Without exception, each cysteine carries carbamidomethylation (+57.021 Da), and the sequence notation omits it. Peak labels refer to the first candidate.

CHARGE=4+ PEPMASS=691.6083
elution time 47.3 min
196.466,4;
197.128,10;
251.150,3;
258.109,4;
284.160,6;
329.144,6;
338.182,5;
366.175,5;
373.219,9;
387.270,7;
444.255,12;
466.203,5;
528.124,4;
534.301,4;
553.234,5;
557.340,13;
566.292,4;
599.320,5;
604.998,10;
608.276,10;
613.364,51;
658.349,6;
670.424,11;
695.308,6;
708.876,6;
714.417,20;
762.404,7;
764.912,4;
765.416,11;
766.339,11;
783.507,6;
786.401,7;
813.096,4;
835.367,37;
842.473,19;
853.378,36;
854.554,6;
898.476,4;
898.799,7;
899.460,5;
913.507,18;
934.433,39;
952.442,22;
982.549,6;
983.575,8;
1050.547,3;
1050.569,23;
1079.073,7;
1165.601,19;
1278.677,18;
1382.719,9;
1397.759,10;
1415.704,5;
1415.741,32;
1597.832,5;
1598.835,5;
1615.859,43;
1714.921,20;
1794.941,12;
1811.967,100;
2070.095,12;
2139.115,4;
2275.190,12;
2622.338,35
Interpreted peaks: 387.270 [y3 +LVR]; 613.364 [y5 +PE]; 714.417 [y6 +T]; 842.473 [y7 +Q]; 913.507 [y8 +A]; 1050.569 [y9 +H]; 1165.601 [y10 +D]; 1278.677 [y11 +L]; 1415.741 [y12 +H]; 764.912 [y13^2 +L]; 1615.859 [y14 +S]; 1714.921 [y15 +V]; 1811.967 [y16 +P]; 329.144 [b4]; 608.276 [b7 +AAH]; 695.308 [b8 +S]; 766.339 [b9 +A]; 853.378 [b10 +S]; 952.442 [b11 +V]; 1598.835 [b17]; 1597.832 [y14-H2O]; 1794.941 [y16-NH3]; 2139.115 [y20-NH3]; 2275.190 [y21-H2O]; 835.367 [b10-H2O]; 934.433 [b11-H2O]; 197.128 [internal-VP]; 251.150 [internal-LH]; 258.109 [internal-AAD]; 284.160 [internal-SVP]; 338.182 [internal-SLH]; 366.175 [internal-HLD]; 534.301 [internal-PVSLH]
Assignment: AAADAAHSASVPVSLHLDHAQTPELVR [almost certain, 99%]
Monoisotopic mass: 2762.4100 Da | Mass error: -2.1 ppm | Cleavages seen: 18 of 26 | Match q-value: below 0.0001 | From protein: Fructose-bisphosphate aldolase (SMACR_07347, A0A8S8ZM75) | Residues: 69-95 | Precursor neutral mass: 2762.404 Da

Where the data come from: The sample originates from Sordaria macrospora. Sample conditions: strain: R19027 (wild type); genotype: wild type; genome: PRJNA391581; material: mycelium; time: 7 days; medium: BMM liquid medium; method: trypsin digestion, pH 8. The protease used was trypsin.